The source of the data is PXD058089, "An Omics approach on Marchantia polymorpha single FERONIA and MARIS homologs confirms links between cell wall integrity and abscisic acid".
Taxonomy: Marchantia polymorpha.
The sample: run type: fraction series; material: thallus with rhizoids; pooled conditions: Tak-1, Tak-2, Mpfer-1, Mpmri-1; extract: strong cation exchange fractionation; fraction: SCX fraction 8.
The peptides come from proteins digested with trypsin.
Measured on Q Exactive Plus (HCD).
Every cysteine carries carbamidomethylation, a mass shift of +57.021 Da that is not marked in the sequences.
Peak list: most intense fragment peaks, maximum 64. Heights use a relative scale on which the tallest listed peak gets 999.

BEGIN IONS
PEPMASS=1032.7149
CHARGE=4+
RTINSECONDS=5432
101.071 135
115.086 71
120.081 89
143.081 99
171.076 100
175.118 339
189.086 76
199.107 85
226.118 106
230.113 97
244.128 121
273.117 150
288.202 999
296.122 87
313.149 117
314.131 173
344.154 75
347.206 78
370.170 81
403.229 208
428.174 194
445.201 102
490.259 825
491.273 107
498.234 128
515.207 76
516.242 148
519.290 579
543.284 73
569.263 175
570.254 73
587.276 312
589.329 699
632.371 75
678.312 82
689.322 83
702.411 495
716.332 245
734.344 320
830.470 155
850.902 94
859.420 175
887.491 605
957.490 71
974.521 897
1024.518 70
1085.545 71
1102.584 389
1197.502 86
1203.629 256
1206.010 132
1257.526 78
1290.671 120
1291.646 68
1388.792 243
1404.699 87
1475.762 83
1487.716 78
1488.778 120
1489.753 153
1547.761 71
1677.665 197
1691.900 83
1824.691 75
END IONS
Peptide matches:
#1 AATSGQAFPQAVFDHWEM(ox)MSSDPTDNSTQSGQIVSDIR 0.50
#2 AATSGQAFPQAVFDHWEMM(ox)SSDPTDNSTQSGQIVSDIR 0.50
Same sequence; the site is what is uncertain.
Protein match: Tr-type G domain-containing protein (AXG93_1040s1360, A0A176VGF7)
Protein positions: 787-824
Neutral mass: 4126.830 Da
Fragment annotation (first sequence): 175.118 y1 | 288.202 y2 | 403.229 y3 | 490.259 y4 | 589.329 y5 | 702.411 y6 | 830.470 y7 | 887.491 y8 | 974.521 y9 | 1102.584 y10 | 1203.629 y11 | 1290.671 y12 | 1404.699 y13 | 859.420 y16^2 | 143.081 b2 | 244.128 b3 | 516.242 b6 | 587.276 b7 | 734.344 b8 | 1206.010 b22^2 | 957.490 y9-NH3 | 1085.545 y10-NH3 | 543.284 y10-NH3^2 | 850.902 y16-NH3^2 | 226.118 b3-H2O | 313.149 b4-H2O | 370.170 b5-H2O | 498.234 b6-H2O | 569.263 b7-H2O | 570.254 b7-NH3 | 716.332 b8-H2O | 115.086 a2 | 171.076 internal-TS-H2O | 189.086 internal-TS | 199.107 internal-PT | 230.113 internal-TQ | 273.117 internal-SGQ | 296.122 internal-DPT-H2O | 314.131 internal-DPT | 344.154 internal-SGQA | 428.174 internal-PTDN | 515.207 internal-PTDNS | 101.071 imm(Q) | 120.081 imm(F)